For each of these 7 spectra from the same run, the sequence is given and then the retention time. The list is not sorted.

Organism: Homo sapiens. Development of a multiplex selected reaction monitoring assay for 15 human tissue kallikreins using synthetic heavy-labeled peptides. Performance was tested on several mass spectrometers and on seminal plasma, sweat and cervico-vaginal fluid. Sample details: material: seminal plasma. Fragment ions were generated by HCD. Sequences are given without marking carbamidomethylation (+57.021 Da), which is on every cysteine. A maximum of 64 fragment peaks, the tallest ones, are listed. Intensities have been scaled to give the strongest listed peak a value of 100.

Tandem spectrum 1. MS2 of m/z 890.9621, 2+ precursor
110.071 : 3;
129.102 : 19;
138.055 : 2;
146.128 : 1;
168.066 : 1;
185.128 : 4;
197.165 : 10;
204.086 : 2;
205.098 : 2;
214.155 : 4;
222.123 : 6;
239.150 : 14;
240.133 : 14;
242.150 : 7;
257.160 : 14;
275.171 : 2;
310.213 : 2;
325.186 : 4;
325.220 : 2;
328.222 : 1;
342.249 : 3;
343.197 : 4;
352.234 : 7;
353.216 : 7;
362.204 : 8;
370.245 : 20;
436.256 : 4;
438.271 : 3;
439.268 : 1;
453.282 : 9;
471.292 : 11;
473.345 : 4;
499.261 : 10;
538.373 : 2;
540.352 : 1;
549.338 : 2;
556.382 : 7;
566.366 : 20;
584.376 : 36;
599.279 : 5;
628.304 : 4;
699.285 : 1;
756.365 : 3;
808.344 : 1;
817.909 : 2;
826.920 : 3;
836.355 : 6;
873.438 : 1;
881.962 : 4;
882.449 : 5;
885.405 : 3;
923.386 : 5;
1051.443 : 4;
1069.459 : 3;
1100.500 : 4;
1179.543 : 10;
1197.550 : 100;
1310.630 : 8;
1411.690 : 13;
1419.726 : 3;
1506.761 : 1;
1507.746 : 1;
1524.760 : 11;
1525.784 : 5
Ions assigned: 275.171 (y2), 362.204 (y3), 499.261 (y4), 628.304 (y5), 756.365 (y6), 885.405 (y7), 1100.500 (y9), 1197.550 (y10), 599.279 (y10^2), 1310.630 (y11), 1411.690 (y12), 1524.760 (y13), 826.920 (y14^2), 257.160 (b2), 370.245 (b3), 471.292 (b4), 584.376 (b5), 1419.726 (b12), 1506.761 (b13), 817.909 (b14^2), 129.102 (y1-18), 1179.543 (y10-18), 1507.746 (y13-17), 239.150 (b2-18), 240.133 (b2-17), 352.234 (b3-18), 353.216 (b3-17), 453.282 (b4-18), 566.366 (b5-18), 342.249 (a3), 556.382 (a5), 881.962 (precursor-18^2), 882.449 (precursor-17^2), 214.155 (int QI-28), 242.150 (int QI), 310.213 (int ITI-18), 325.186 (int QIT-18), 328.222 (int ITI), 343.197 (int QIT), 110.071 (immonium H)
Candidate: KQITIPSQEQEHSQK (99%)
Eluted at 9.2 min

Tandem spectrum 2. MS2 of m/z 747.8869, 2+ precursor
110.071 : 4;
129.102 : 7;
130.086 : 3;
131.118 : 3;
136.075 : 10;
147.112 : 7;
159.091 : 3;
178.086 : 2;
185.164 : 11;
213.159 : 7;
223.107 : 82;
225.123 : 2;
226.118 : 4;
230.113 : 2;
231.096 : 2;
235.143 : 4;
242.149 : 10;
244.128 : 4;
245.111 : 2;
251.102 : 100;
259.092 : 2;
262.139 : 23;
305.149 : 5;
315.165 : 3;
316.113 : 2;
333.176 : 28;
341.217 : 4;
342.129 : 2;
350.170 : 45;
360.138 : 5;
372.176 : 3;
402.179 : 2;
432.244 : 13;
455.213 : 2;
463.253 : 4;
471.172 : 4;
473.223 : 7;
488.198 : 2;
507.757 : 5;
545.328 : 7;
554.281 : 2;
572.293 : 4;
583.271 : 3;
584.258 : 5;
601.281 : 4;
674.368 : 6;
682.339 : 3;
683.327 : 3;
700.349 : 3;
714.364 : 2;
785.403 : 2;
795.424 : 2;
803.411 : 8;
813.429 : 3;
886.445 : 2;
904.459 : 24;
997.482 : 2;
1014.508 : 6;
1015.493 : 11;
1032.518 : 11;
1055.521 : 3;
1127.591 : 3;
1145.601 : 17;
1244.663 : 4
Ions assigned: 147.112 (y1), 262.139 (y2), 333.176 (y3), 432.244 (y4), 545.328 (y5), 674.368 (y6), 803.411 (y7), 904.459 (y8), 1032.518 (y9), 1145.601 (y10), 1244.663 (y11), 251.102 (b2), 350.170 (b3), 463.253 (b4), 129.102 (y1-18), 130.086 (y1-17), 244.128 (y2-18), 245.111 (y2-17), 315.165 (y3-18), 785.403 (y7-18), 886.445 (y8-18), 1014.508 (y9-18), 1015.493 (y9-17), 507.757 (y9-18^2), 1127.591 (y10-18), 223.107 (a2), 185.164 (int VL-28), 213.159 (int VL), 230.113 (int QT), 231.096 (int TE), 242.149 (int LQ), 259.092 (int EE), 341.217 (int VLQ), 342.129 (int TEE-18), 360.138 (int TEE), 372.176 (int EEL), 473.223 (int TEEL), 488.198 (int QTEE), 136.075 (immonium Y)
Candidate: SYVLQTEELVAN[+0.9840]K (99%)
Eluted at 13.3 min

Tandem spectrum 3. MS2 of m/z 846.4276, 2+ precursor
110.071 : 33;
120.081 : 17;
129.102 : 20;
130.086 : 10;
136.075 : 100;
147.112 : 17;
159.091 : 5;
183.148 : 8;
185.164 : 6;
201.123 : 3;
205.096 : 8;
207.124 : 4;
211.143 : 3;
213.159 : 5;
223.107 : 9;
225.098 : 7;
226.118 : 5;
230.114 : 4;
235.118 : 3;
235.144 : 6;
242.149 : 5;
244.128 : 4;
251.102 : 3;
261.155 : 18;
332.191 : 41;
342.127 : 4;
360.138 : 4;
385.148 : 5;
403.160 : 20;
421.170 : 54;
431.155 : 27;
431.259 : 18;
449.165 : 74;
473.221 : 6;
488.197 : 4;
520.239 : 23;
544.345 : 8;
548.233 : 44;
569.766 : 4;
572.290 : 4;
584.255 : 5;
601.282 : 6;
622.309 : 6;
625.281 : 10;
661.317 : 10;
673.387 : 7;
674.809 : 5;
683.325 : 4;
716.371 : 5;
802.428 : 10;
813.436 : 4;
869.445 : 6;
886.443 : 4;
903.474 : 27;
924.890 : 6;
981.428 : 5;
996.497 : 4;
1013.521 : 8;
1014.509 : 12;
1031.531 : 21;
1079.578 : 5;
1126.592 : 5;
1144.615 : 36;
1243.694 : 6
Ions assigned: 147.112 (y1), 261.155 (y2), 332.191 (y3), 431.259 (y4), 544.345 (y5), 673.387 (y6), 802.428 (y7), 903.474 (y8), 1031.531 (y9), 1144.615 (y10), 1243.694 (y11), 449.165 (b4), 548.233 (b5), 661.317 (b6), 129.102 (y1-18), 130.086 (y1-17), 244.128 (y2-17), 886.443 (y8-17), 1013.521 (y9-18), 1014.509 (y9-17), 431.155 (b4-18), 421.170 (a4), 520.239 (a5), 185.164 (int VL-28), 213.159 (int VL), 223.107 (int SY-28), 230.114 (int QT), 242.149 (int LQ), 251.102 (int SY), 342.127 (int TEE-18), 360.138 (int TEE), 473.221 (int TEEL), 488.197 (int QTEE), 136.075 (immonium Y)
Candidate: [-17.0265]-QSSYVLQTEELVANK (99%)
Eluted at 15.1 min

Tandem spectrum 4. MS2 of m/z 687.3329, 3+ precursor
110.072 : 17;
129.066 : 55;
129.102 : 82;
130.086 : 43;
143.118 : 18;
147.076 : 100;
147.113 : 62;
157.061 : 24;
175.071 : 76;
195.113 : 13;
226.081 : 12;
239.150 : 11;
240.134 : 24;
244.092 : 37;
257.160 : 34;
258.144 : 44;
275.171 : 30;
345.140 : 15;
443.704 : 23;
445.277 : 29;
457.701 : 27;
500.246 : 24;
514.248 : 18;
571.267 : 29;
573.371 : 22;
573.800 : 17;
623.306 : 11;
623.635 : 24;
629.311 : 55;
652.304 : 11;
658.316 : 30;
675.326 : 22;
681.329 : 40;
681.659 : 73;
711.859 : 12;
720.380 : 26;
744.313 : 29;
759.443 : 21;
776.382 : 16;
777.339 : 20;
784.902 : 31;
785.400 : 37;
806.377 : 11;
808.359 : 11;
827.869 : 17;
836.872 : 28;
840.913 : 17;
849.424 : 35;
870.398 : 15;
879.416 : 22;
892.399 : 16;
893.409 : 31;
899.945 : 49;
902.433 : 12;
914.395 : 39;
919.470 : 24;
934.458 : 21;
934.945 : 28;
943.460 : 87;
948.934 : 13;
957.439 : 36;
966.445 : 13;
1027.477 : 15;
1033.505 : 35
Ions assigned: 147.113 (y1), 275.171 (y2), 445.277 (y4), 573.371 (y5), 759.443 (y7), 919.470 (y8), 1033.505 (y9), 573.800 (y10^2), 720.380 (y12^2), 784.902 (y13^2), 849.424 (y14^2), 899.945 (y15^2), 943.460 (y16^2), 629.311 (y16^3), 658.316 (y17^3), 175.071 (b2), 777.339 (b7), 914.395 (b8), 457.701 (b8^2), 1027.477 (b9), 514.248 (b9^2), 571.267 (b10^2), 744.313 (b13^2), 808.359 (b14^2), 836.872 (b15^2), 893.409 (b16^2), 957.439 (b17^2), 129.102 (y1-18), 130.086 (y1-17), 257.160 (y2-18), 258.144 (y2-17), 902.433 (y8-17), 711.859 (y12-17^2), 776.382 (y13-17^2), 840.913 (y14-17^2), 934.458 (y16-18^2), 934.945 (y16-17^2), 157.061 (b2-18), 244.092 (b3-18), 345.140 (b4-18), 827.869 (b15-18^2), 948.934 (b17-17^2), 147.076 (a2), 681.329 (precursor-18^3), 681.659 (precursor-17^3), 110.072 (immonium H), 785.400 (y13^2+i)
Candidate: SSSTEERHLNCGEKGIQK (99%)
Eluted at 8.2 min

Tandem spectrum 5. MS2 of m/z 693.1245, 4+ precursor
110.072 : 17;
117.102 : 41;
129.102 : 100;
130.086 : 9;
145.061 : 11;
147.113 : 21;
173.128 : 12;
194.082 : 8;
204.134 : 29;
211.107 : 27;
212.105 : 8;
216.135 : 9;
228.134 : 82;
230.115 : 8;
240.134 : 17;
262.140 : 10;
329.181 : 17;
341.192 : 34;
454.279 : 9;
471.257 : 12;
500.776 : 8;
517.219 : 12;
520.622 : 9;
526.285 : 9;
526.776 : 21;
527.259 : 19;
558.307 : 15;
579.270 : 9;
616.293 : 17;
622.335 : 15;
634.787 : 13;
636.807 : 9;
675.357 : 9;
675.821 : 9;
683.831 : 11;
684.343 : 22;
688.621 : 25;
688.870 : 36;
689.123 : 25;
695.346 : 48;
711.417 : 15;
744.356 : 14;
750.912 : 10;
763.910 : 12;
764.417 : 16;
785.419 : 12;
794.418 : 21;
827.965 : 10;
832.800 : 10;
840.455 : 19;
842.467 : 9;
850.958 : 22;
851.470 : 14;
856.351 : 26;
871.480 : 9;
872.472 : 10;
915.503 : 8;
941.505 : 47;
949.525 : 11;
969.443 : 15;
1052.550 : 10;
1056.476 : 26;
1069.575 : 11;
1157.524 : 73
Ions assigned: 147.113 (y1), 204.134 (y2), 341.192 (y3), 454.279 (y4), 711.417 (y6), 840.455 (y7), 941.505 (y8), 471.257 (y8^2), 1069.575 (y9), 763.910 (y14^2), 827.965 (y15^2), 871.480 (y16^2), 949.525 (y18^2), 832.800 (y23^3), 145.061 (b2), 517.219 (b5), 616.293 (b6), 744.356 (b7), 622.335 (b12^2), 750.912 (b15^2), 794.418 (b16^2), 850.958 (b17^2), 129.102 (y1-18), 130.086 (y1-17), 1052.550 (y9-17), 526.285 (y9-18^2), 526.776 (y9-17^2), 785.419 (b16-18^2), 688.621 (precursor-18^4), 688.870 (precursor-17^4), 212.105 (int QT-18), 216.135 (int SK), 228.134 (int VQ), 230.115 (int QT), 329.181 (int SIQ), 110.072 (immonium H), 689.123 (precursor-17^4+i), 764.417 (y14^2+i)
Candidate: SGEKDVQKGVSKGSISIQTEEKIHGK (99%)
Eluted at 9.5 min

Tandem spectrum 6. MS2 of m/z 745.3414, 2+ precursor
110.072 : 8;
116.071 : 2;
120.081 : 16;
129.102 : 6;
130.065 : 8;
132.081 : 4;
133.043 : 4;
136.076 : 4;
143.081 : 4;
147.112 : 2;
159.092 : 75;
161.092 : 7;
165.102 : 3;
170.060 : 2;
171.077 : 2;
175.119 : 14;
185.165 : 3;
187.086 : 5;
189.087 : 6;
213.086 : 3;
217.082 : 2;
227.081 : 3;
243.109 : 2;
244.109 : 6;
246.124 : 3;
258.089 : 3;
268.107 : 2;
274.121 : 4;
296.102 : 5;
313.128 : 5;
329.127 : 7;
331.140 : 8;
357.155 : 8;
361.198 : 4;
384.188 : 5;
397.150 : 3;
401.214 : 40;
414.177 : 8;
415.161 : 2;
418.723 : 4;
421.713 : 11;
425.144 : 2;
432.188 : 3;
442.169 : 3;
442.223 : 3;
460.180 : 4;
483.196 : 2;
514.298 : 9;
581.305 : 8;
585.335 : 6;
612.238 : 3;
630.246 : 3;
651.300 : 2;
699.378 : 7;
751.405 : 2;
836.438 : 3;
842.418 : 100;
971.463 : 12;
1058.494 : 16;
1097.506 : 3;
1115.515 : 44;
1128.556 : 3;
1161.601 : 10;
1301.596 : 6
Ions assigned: 175.119 (y1), 401.214 (y3), 514.298 (y4), 585.335 (y5), 842.418 (y7), 421.713 (y7^2), 971.463 (y8), 1058.494 (y9), 1115.515 (y10), 1301.596 (y11), 651.300 (y11^2), 189.087 (b2), 432.188 (b4), 384.188 (y3-17), 1097.506 (y10-18), 171.077 (b2-18), 357.155 (b3-18), 414.177 (b4-18), 630.246 (b6-18), 161.092 (a2), 217.082 (int SE), 244.109 (int WG), 246.124 (int SW-28), 258.089 (int PC), 274.121 (int SW), 313.128 (int SWG-18), 329.127 (int PCA), 331.140 (int SWG), 460.180 (int WGSE), 133.043 (immonium C(cam)), 159.092 (immonium W)
Candidate: TSWGSEPCALPER (99%)
Eluted at 12.2 min

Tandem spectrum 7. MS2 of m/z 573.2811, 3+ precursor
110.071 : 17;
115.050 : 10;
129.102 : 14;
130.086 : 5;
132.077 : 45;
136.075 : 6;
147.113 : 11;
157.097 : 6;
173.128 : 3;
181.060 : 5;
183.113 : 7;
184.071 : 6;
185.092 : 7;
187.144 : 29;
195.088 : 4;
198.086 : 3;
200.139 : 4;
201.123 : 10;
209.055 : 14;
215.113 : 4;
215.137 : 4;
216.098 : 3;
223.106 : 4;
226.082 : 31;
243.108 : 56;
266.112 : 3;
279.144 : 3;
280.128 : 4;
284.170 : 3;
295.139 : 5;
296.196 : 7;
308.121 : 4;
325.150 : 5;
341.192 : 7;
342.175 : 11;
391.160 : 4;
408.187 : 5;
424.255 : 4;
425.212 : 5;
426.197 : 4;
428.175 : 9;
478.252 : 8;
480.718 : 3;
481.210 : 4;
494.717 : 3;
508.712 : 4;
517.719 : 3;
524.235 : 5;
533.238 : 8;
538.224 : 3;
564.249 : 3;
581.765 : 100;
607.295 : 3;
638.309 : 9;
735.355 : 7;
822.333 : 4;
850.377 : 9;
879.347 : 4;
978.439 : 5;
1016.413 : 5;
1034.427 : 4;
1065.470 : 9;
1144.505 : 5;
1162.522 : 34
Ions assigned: 147.113 (y1), 284.170 (y2), 341.192 (y3), 478.252 (y4), 607.295 (y5), 735.355 (y6), 850.377 (y7), 978.439 (y8), 1065.470 (y9), 533.238 (y9^2), 1162.522 (y10), 581.765 (y10^2), 638.309 (y11^2), 243.108 (b2), 342.175 (b3), 129.102 (y1-18), 130.086 (y1-17), 480.718 (y8-18^2), 481.210 (y8-17^2), 524.235 (y9-18^2), 1144.505 (y10-18), 226.082 (b2-17), 325.150 (b3-17), 425.212 (b4-18), 426.197 (b4-17), 215.113 (a2), 157.097 (int PS-28), 173.128 (int VT-28), 183.113 (int VT-18), 185.092 (int PS), 187.144 (int TI-28), 195.088 (int HG), 198.086 (int SQ-18), 201.123 (int VT), 215.137 (int TI), 216.098 (int SQ), 428.175 (int PSQD), 110.071 (immonium H)
Candidate: NQVTIPSQDQEHGHK (99%)
Eluted at 9.0 min